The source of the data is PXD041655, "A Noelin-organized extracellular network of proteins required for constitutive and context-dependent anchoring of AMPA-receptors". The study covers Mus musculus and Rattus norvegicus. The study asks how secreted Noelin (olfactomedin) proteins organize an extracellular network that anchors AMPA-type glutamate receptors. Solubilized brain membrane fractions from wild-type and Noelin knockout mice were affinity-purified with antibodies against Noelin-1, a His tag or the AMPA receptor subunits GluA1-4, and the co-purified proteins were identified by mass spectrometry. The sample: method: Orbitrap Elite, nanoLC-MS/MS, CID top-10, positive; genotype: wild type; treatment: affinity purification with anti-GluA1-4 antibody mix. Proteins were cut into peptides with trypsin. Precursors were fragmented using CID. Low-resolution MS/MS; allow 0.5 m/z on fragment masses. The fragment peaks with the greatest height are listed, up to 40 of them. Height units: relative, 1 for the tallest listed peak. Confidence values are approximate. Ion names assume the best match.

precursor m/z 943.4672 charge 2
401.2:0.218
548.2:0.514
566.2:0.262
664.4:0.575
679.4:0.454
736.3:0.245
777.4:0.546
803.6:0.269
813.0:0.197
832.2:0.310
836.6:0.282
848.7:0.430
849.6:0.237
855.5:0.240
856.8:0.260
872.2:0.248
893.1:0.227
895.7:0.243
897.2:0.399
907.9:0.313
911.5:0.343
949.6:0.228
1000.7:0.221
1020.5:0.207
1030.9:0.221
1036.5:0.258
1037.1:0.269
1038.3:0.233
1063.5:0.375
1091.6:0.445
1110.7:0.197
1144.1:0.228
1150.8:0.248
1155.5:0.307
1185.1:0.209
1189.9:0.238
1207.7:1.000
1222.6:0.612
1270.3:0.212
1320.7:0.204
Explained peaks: 1207.7 [y11], 1222.6 [b12], 664.4 [y5], 777.4 [y6], 548.2 [b5-H2O], 679.4 [b6], 848.7 [y7], 566.2 [b5], 1036.5 [y9], 736.3 [b7], 849.6 [y7+i], 949.6 [y8], 401.2 [b4-H2O], 1020.5 [b10-H2O], 1320.7 [y12]
Top hit: [Formyl]-M[Oxidation]AATFIGNSTAIQELFK (0.80); M[Oxidation]AAT[Formyl]FIGNSTAIQELFK (0.10)
The peaks do not settle the modification site.